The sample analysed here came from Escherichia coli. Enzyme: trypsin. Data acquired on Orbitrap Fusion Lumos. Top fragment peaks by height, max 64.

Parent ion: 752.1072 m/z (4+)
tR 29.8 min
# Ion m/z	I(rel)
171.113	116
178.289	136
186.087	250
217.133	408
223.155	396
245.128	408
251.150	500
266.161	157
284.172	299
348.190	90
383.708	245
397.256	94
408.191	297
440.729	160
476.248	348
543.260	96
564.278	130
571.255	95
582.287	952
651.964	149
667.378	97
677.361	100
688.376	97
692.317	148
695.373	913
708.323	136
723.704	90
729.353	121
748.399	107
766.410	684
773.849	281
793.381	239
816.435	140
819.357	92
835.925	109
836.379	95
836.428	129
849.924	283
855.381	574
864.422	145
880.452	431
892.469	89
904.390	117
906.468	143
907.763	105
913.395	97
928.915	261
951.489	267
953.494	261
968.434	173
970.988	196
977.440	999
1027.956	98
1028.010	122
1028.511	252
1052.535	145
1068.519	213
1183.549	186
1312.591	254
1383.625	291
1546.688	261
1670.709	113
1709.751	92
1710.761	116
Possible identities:
  HITTEIANATPFYYAEDDHQQYLHK - secure
Molecular formula: C136H193N35O43 | Monoisotopic mass: 3004.3992 Da | Precursor mass error: +0.2 ppm | Source protein: Peptide methionine sulfoxide reductase MsrA (msrA, Q8XCG3) | Position in protein: 169-193 | Organism: Escherichia coli | Observed mass: 3004.400 Da | Order not shown by the fragments: H1-I2, T3-E5, Q21-Y22, H24-K25
Fragment matches: 186.087 AN internal; 217.133 PF-28 internal; 223.155 a(2); 245.128 PF internal; 251.150 b(2); 266.161 y(2)-18; 284.172 y(2); 348.190 b(6)^2; 383.708 b(7)^2; 397.256 y(3); 408.191 PFY internal; 440.729 b(8)^2; 476.248 b(9)^2; 564.278 b(5)-18; 571.255 PFYY internal; 582.287 b(5); 651.964 y(15)^3; 667.378 a(6); 677.361 b(6)-18; 688.376 y(5); 692.317 y(11)^2; 695.373 b(6); 748.399 b(7)-18; 766.410 b(7); 773.849 y(12)^2; 816.435 y(6); 855.381 y(13)^2; 880.452 b(8); 928.915 y(14)^2; 951.489 b(9); 953.494 y(7); 968.434 y(15)-18^2; 977.440 y(15)^2; 1027.956 y(16)^2; 1052.535 b(10); 1068.519 y(8); 1183.549 y(9); 1312.591 y(10); 1383.625 y(11); 1546.688 y(12); 1709.751 y(13); 1710.761 y(13) 13C